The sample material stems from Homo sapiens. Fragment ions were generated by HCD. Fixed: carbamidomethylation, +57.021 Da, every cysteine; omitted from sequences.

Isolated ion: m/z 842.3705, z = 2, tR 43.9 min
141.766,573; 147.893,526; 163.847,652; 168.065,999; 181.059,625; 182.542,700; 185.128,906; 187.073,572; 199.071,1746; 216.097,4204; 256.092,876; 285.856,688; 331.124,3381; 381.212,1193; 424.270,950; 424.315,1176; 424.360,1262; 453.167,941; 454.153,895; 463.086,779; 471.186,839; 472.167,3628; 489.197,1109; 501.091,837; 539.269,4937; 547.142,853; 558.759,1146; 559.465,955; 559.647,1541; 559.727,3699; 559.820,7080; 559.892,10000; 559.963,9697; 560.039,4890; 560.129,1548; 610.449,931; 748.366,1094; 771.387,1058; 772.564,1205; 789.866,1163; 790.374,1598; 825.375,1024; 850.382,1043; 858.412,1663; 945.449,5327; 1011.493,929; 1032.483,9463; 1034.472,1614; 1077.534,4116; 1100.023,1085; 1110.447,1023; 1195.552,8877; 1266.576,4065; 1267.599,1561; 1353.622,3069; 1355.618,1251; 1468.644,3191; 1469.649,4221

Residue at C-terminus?
Lysine, i.e. K.

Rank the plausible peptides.
* SQDSAYSSSTTSTSFK | 99%

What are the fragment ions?
1032.483 y10
1195.552 y11
945.449 y9
1469.649 y14+i
216.097 b2
1266.576 y12
472.167 b5-NH3
331.124 b3
1468.644 y14
1353.622 y13
199.071 b2-NH3
858.412 y8
381.212 y3
489.197 b5
771.387 y7
471.186 b5-H2O

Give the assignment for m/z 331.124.
mz=331.124; ion=b3; description=the first 3 residues (SQD), charge 1+

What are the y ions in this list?
y3, y7, y8, y9, y10, y11, y12, y13 and y14.

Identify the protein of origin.
Histone-lysine N-methyltransferase SETD1A (SETD1A, O15047), residues 282 to 297.